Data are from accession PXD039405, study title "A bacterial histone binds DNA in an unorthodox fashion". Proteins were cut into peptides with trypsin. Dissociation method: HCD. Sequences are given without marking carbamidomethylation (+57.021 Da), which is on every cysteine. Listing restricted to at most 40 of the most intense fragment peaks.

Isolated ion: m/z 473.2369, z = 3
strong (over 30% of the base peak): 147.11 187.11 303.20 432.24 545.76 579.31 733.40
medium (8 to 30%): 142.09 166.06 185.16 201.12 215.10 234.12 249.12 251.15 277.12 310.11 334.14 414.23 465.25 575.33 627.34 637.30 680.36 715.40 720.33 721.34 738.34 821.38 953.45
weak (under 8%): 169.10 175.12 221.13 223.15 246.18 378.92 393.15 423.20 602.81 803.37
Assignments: 187.11 (a2+); 579.31 (y5+); 303.20 (y3+); 147.11 (y1+); 432.24 (y4+); 545.76 (y10++); 251.15 (IH internal); 953.45 (y9+); 720.33 (b7-H2O+); 637.30 (b6+); 334.14 (FEG internal); 414.23 (y4-H2O+); 215.10 (b2+); 277.12 (FE internal); 680.36 (y6+); 310.11 (HGD internal); 738.34 (b7+); 249.12 (TF internal); 465.25 (b4+); 821.38 (b8-H2O+); 221.13 (TF-CO internal); 223.15 (IH-CO internal); 423.20 (IHGD internal); 246.18 (y2+)
Match: DVIHGDTTFEGVK (0.99)
Chemical formula: C62H96N16O22
Calculated monoisotopic mass: 1416.6885 Da
Precursor error: +0.3 ppm
Bond coverage: 10 of 12
Observed mass: 1416.689 Da
Residues the ladder does not order: D1-V2, G5-D6